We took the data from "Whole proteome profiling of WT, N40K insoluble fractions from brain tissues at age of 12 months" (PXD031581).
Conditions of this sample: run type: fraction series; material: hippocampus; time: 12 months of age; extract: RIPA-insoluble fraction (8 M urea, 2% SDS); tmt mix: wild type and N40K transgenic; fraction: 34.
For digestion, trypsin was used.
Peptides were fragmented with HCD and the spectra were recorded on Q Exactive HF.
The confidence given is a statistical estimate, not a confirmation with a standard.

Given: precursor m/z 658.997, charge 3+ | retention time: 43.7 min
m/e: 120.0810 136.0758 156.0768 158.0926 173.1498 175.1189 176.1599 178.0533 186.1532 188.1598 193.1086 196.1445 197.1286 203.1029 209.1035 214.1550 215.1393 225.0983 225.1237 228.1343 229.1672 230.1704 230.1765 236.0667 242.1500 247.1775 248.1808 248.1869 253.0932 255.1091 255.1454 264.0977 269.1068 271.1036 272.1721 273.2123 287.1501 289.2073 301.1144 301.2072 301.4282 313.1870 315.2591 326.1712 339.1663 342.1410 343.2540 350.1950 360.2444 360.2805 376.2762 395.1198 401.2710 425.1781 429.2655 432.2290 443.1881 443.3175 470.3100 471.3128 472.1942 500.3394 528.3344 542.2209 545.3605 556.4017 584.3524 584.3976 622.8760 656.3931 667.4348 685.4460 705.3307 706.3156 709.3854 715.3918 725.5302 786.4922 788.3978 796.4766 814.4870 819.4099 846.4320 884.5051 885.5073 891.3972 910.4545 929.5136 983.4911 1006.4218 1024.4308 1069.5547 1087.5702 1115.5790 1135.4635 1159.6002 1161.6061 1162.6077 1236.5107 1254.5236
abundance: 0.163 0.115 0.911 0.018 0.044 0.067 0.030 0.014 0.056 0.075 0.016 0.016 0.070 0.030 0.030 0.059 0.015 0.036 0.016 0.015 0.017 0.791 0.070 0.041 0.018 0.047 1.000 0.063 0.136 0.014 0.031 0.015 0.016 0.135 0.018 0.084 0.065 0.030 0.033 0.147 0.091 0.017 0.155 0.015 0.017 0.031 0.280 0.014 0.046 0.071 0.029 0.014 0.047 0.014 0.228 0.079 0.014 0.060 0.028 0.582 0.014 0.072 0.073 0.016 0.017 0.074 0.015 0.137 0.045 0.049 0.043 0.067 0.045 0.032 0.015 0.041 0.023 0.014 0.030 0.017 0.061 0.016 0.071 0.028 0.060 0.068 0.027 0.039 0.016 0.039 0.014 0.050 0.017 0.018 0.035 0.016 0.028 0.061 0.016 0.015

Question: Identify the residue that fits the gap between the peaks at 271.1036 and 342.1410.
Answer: The gap equals 71.0374 and corresponds to alanine (A), which has a residue mass of 71.0371.

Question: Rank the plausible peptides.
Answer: [+229.1629]-LQITEN[+0.9840]GEFRNTADH
ID confidence: 85%
Next best: [+229.1629]-LQITENGEFRN[+0.9840]TADH (10%)

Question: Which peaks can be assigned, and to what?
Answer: immonium F (120.0810); y1 (156.0768); whole tag (230.1704); y2-H2O (253.0932); y2 (271.1036); a1 (315.2591); y3 (342.1410); b1 (343.2540); y4-H2O (425.1781); y4 (443.1881); a2 (443.3175); b2 (471.3128); a3 (556.4017); b3 (584.3976); b4-H2O (667.4348); b4 (685.4460); a5 (786.4922); b5-H2O (796.4766); b5 (814.4870); b14^2 (910.4545); b6 (929.5136); b8 (1115.5790)

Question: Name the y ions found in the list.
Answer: y1, y2, y3 and y4.

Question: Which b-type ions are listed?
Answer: b1, b2, b3, b4, b5, b6, b8 and b14.